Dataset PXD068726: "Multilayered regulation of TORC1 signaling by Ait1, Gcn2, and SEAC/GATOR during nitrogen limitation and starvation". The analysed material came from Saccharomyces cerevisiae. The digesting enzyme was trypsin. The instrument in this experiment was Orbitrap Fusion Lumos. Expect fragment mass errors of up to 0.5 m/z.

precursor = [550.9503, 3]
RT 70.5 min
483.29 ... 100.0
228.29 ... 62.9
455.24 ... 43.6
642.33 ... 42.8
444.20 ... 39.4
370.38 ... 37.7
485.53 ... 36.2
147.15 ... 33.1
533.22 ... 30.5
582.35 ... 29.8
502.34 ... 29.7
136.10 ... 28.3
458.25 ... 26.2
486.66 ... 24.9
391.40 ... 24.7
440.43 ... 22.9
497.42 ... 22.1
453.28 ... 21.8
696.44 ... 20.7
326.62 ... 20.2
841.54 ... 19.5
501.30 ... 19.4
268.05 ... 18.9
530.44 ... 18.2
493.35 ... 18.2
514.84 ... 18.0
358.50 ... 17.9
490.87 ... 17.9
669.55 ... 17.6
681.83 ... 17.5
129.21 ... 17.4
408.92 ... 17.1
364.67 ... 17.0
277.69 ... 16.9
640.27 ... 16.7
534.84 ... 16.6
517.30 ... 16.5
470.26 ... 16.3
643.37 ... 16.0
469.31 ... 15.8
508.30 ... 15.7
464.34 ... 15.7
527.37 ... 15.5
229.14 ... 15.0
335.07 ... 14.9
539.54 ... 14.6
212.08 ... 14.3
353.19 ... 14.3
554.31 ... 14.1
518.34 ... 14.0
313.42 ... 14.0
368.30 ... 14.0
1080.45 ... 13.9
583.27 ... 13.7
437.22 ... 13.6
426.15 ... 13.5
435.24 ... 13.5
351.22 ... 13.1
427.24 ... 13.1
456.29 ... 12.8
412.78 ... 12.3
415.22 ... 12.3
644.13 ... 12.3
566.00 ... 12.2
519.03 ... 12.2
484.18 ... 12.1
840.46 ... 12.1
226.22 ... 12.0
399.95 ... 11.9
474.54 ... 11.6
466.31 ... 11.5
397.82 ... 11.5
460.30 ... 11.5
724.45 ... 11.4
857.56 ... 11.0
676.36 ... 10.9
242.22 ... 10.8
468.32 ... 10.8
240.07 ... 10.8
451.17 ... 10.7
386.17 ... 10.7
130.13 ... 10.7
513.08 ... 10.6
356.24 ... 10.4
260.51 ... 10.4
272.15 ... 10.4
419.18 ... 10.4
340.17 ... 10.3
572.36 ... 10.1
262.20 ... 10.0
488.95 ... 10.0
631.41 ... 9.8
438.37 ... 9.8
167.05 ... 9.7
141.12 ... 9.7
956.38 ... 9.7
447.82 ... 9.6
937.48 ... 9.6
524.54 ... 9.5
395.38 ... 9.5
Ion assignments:
m/z 147.15: y1
m/z 458.25: y4
m/z 370.38: b3
m/z 483.29: b4
m/z 582.35: b5
m/z 527.37: y5-H3PO4
m/z 642.33: y6-H3PO4
m/z 353.19: b3-NH3
m/z 466.31: b4-NH3
m/z 228.29: a2
m/z 242.22: y2-H2O or b4++
m/z 696.44: b6 or b12++
m/z 484.18: b4 M+1
m/z 583.27: b5 M+1
m/z 643.37: y6-H3PO4 M+1
Interpretation: VRNIVNNTDS[Phospho]PTLK 95%
PTMs: phosphorylation on S10; Molecular formula: C66H116N21O26P; Calculated mass: 1649.8138 Da; Bonds covered: 5 of 13; Measured neutral mass: 1649.829 Da